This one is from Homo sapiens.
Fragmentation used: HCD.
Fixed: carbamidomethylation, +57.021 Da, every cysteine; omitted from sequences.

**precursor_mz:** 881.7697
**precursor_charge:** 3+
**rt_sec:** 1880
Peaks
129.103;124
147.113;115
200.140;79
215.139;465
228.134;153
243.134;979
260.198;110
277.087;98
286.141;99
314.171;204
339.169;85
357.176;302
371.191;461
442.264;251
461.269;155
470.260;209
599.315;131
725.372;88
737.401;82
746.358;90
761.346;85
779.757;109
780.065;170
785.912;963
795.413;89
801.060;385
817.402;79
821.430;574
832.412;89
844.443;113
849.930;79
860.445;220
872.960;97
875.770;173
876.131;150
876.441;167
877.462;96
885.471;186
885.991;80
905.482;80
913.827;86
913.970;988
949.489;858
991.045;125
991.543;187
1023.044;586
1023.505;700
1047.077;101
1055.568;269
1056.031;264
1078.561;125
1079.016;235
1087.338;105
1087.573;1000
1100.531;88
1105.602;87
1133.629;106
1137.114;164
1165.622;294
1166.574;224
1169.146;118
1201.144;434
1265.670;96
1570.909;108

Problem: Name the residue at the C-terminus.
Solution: K (lysine).

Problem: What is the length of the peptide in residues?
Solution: A total of 25 residues.

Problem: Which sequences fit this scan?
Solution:
1. LEAGVEM[+15.9949]AGQAPSQEDRAQVVSNLK - high, 99%

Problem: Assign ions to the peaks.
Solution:
y17++: 913.97
b2: 243.13
y14++: 785.91
y18++: 949.49
y15++: 821.43
a2: 215.14
b4: 371.19
y23+++: 801.06
internal-EAGV: 357.18
a5: 442.26
y20-NH3++: 1079.02
prec-CH4SO+++: 860.45
b5: 470.26
b3: 314.17
prec-H2O+++: 875.77
y4: 461.27
internal-QV: 228.13
y1-H2O: 129.10
y1: 147.11
y2: 260.20
internal-GVE: 286.14
internal-EM[+15.9949]: 277.09
internal-QV-CO: 200.14